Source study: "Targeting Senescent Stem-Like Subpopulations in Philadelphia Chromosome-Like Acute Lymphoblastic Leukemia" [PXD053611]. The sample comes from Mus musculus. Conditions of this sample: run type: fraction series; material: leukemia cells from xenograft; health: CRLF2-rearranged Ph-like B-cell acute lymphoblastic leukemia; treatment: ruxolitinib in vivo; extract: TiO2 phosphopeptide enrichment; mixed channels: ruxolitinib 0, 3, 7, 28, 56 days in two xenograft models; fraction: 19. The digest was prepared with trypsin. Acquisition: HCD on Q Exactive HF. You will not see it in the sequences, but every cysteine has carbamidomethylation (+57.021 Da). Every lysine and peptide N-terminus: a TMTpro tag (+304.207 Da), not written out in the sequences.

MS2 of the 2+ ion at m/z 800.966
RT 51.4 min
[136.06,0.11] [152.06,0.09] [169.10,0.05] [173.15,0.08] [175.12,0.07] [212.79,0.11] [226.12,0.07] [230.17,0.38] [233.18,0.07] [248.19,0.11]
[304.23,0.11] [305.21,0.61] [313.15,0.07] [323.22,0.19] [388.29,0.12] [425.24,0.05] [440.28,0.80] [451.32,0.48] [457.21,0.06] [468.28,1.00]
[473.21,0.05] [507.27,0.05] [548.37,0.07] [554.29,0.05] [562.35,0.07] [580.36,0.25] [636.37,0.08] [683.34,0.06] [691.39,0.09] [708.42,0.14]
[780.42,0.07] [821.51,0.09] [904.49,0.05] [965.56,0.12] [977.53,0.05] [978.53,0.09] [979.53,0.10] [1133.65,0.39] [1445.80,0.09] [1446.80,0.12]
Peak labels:
mz,ion
169.10,internal PA
226.12,internal PAG
305.21,intact tag
313.15,internal PAGS
440.28,a1
451.32,y1
468.28,b1
554.29,internal PAGSLQ
562.35,y2-H2O
580.36,y2
636.37,b3
691.39,y3-NH3
708.42,y3
780.42,b5
821.51,y4
965.56,y6
1133.65,y8
Ranked matches:
- YPAGSLQEK [99%]
Elemental formula: C60[13C]14H119N13[15N]4O21; Theoretical neutral mass: 1599.9118 Da; Explained intensity: 66%; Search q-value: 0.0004; Source protein: Protein 4.2 (Epb42, P49222); Order taken from the database: P2-A3, G4-S5